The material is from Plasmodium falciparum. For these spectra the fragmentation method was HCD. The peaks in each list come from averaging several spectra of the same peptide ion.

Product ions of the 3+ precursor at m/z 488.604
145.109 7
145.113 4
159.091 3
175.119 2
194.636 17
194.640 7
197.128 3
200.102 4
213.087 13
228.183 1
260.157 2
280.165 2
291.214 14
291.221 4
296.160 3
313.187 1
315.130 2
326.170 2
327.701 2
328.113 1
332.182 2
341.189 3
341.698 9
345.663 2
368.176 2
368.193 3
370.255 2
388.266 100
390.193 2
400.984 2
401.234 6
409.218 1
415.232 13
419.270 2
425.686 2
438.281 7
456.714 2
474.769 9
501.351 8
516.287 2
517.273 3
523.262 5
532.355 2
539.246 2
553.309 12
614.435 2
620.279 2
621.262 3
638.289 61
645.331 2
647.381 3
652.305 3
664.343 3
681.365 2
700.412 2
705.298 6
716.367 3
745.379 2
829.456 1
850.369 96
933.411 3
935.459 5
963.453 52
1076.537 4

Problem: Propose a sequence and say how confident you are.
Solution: (+144.10)-TYNDPDLLPK(+144.10)
Chance of being right: 99%

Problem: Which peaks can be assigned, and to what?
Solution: y_2 = 388.266, b_6 = 850.369, b_4 = 638.289, b_7 = 963.453, y_2²⁺ = 194.636, y_1 = 291.214, int. DP = 213.087, y_3 = 501.351, tag ion = 145.109, b_3 = 523.262, a_7 = 935.459, b_8 = 1076.537, b_4-NH3 = 621.262, y_2-H2O = 370.255, b_4-H2O = 620.279, int. PDL = 326.170, y_4 = 614.435, b_2 = 409.218, int. DPD = 328.113

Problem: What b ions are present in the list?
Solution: b2, b3, b4, b6, b7 and b8.

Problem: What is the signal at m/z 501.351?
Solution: The identity of the m/z 501.351 peak is y_3: the last 3 residues (LPK), charge 1+.

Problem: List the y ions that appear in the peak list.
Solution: y1, y2, y3 and y4.